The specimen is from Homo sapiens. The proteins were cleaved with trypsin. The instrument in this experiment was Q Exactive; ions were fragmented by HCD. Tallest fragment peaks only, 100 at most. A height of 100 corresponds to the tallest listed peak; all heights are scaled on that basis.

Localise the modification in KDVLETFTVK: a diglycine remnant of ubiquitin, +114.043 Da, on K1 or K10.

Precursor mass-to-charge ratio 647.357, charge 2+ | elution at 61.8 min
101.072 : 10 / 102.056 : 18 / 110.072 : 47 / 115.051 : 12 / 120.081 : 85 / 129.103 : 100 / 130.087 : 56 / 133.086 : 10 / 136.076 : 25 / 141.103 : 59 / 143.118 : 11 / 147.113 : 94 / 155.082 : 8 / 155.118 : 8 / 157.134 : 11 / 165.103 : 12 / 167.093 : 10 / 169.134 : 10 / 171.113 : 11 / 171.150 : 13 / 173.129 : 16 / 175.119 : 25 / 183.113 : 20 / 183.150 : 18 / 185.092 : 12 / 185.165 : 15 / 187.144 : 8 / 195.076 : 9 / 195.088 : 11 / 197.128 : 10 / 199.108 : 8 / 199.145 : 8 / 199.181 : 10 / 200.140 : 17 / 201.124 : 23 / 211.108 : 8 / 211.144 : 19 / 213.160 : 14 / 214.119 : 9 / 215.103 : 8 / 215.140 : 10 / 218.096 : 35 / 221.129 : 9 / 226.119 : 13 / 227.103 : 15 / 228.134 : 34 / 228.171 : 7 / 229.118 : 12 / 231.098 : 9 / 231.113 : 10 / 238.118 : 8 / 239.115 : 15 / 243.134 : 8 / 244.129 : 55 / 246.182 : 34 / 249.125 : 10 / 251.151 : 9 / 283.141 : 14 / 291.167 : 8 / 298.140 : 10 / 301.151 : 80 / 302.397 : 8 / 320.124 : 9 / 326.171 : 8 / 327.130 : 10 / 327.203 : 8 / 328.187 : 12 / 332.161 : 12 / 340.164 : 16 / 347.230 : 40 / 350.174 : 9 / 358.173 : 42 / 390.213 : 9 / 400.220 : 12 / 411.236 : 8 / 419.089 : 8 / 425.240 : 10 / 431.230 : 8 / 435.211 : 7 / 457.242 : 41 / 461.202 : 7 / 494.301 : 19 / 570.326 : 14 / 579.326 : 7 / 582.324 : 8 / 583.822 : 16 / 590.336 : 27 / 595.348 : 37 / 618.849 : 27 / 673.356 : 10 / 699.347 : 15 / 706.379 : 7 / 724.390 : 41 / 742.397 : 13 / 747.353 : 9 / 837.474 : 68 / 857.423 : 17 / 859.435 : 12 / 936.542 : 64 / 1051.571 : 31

The modification sits at K1, so the peptide is K[GG]DVLETFTVK. Supporting ion data: y1 at 147.113, y7 at 837.474 and y8 at 936.542. Fit: K1, not K10.

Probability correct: 0.99
Annotated peaks: y1 = 147.11, y2 = 246.18, y3 = 347.23, y4 = 494.30, y5 = 595.35, y6 = 724.39, y7 = 837.47, y8 = 936.54, y9 = 1051.57, b2 = 358.17, b3 = 457.24, b4 = 570.33, y1-H2O = 129.10, y1-NH3 = 130.09, y2-H2O = 228.17, y6-H2O = 706.38, b2-H2O = 340.16, internal DVL = 328.19, internal TFT-H2O = 332.16, internal TFT = 350.17, imm. E = 102.06, imm. F = 120.08